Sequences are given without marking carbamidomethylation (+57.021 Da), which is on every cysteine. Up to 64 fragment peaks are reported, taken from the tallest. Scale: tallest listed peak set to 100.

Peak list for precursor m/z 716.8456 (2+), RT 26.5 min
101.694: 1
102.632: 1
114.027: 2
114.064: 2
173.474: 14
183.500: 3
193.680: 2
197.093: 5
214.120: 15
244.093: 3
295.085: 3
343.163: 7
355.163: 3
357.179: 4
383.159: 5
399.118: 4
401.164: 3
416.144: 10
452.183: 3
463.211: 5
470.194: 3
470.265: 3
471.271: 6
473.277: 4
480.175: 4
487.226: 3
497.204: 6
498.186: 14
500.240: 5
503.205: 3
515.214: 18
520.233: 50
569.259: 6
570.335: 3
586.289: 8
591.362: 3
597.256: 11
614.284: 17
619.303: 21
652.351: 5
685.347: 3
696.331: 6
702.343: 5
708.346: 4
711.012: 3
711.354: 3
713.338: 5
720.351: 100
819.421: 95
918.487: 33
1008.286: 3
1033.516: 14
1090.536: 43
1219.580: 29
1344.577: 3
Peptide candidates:
* VNEGDVVTVGQCR	98%
Formula: C57H97N19O22S | Calculated mass: 1431.6776 Da | Explained intensity: 82% | Backbone bonds with an ion: 9 of 12 | Organism: Schizosaccharomyces japonicus | Measured neutral mass: 1431.677 Da | Order not fixed by the main ion series: V1-N2, Q11-R13
Fragment annotation: 463.21 -> y3+, 520.23 -> y4+, 619.30 -> y5+, 720.35 -> y6+, 819.42 -> y7+, 918.49 -> y8+, 1033.52 -> y9+, 1090.54 -> y10+, 1219.58 -> y11+, 214.12 -> b2+, 343.16 -> b3+, 515.21 -> b5+, 614.28 -> b6+, 503.21 -> y4-NH3+, 702.34 -> y6-H2O+, 197.09 -> b2-NH3+, 383.16 -> b4-NH3+, 497.20 -> b5-H2O+, 498.19 -> b5-NH3+, 597.26 -> b6-NH3+, 696.33 -> b7-NH3+, 586.29 -> a6+, 244.09 -> int. NE, 416.14 -> int. NEGD

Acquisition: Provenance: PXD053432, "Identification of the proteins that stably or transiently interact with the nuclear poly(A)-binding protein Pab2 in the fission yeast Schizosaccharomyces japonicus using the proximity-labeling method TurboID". Sample: Schizosaccharomyces japonicus. Recorded for this sample: material: vegetative cells; genotype: parental strain (untagged); treatment: no bait (parental control); extract: streptavidin enrichment of biotinylated proteins. Protease: trypsin. Data were collected with HCD fragmentation on Orbitrap Fusion.